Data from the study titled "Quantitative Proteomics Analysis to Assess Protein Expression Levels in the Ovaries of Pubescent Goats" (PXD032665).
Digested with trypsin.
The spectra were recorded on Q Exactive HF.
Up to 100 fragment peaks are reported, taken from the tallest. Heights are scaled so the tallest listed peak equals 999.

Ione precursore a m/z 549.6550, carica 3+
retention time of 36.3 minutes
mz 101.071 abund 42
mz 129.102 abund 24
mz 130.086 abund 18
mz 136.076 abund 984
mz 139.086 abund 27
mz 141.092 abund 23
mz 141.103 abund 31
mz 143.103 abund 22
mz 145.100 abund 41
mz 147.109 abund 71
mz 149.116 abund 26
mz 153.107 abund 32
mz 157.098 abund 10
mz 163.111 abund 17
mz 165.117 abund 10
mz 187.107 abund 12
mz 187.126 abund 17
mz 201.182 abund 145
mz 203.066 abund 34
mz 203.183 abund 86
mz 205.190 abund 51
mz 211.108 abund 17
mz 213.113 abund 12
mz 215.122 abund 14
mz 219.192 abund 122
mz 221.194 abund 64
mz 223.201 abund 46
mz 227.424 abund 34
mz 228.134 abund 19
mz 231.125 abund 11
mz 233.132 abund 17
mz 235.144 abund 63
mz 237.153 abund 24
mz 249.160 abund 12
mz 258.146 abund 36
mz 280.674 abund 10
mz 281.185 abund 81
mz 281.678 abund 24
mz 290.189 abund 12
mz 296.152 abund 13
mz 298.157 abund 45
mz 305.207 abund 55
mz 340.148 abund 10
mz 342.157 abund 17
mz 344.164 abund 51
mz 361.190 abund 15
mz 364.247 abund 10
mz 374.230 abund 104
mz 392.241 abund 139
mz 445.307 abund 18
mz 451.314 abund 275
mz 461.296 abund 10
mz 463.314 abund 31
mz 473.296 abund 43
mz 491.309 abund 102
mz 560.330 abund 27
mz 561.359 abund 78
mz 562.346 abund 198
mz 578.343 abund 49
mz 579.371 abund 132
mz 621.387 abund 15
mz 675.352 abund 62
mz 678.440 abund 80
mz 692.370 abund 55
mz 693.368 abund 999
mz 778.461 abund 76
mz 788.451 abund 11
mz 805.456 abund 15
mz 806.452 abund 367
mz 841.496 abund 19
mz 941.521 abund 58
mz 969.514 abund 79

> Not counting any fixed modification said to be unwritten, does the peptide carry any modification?
Yes, this peptide has an iTRAQ 8-plex tag on the N-terminus and an iTRAQ 8-plex tag on K9.

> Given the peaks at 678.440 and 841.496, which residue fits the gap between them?
Measured gap 163.056 versus residue mass 163.063: a match to tyrosine (Y).

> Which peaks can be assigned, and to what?
y1 +K(+304.21) at 451.314 | y2 +Q at 579.371 | y2²⁺ at 290.189 | y3 +V at 678.440 | y4 +Y at 841.496 | b1 +(+304.21)-S at 392.241 | b2 +V at 491.309 | b3 +S at 578.343 | b4 +D at 693.368 | b5 +L at 806.452 | b6 +Y at 969.514 | y2-H2O at 561.359 | y2-NH3 at 562.346 | y2-NH3²⁺ at 281.678 | b2-H2O at 473.296 | b3-H2O at 560.330 | b4-H2O at 675.352 | b5-H2O at 788.451 | a1 at 364.247 | a2 at 463.314 | a6 at 941.521 | internal-VS at 187.107 | internal-SD at 203.066 | internal-VQ at 228.134 | Q immonium at 101.071 | Y immonium at 136.076

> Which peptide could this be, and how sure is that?
(+304.21)-SVSDLYVQK(+304.21) (99%)

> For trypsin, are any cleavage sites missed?
None were missed.

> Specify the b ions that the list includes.
b1, b2, b3, b4, b5 and b6.

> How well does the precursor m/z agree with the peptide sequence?
Compared with the calculated m/z (549.6573), the error amounts to -4.2 ppm.